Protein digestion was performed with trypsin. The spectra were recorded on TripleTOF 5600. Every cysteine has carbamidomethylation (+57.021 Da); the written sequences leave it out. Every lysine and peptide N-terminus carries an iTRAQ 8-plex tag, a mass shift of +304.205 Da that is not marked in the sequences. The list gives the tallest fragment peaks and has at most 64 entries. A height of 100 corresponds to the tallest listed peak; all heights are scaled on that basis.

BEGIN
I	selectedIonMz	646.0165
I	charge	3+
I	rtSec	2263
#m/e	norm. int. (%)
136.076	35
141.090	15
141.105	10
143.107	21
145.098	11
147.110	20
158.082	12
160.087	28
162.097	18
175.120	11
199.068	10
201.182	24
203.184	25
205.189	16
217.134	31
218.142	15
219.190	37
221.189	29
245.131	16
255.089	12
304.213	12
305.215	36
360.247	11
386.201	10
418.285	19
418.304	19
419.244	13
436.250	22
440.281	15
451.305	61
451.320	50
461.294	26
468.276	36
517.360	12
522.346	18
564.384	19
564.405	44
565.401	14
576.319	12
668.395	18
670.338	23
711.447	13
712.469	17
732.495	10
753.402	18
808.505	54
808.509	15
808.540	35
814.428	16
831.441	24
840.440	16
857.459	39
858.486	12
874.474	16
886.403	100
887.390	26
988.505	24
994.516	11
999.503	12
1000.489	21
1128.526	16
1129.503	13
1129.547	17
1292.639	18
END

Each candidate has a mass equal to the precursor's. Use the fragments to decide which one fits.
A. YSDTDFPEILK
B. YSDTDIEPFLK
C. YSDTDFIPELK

B: YSDTDIEPFLK. Matched b and y ions per candidate: 5 for A, 8 for B and 5 for C.

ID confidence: 99%
Ions assigned:
- 136.076: immonium Y
- 305.215: cleaved tag
- 440.281: a1
- 451.320: y1
- 468.276: b1
- 564.405: y2
- 670.338: b3
- 808.509: y4
- 886.403: b5
- 999.503: b6
- 1128.526: b7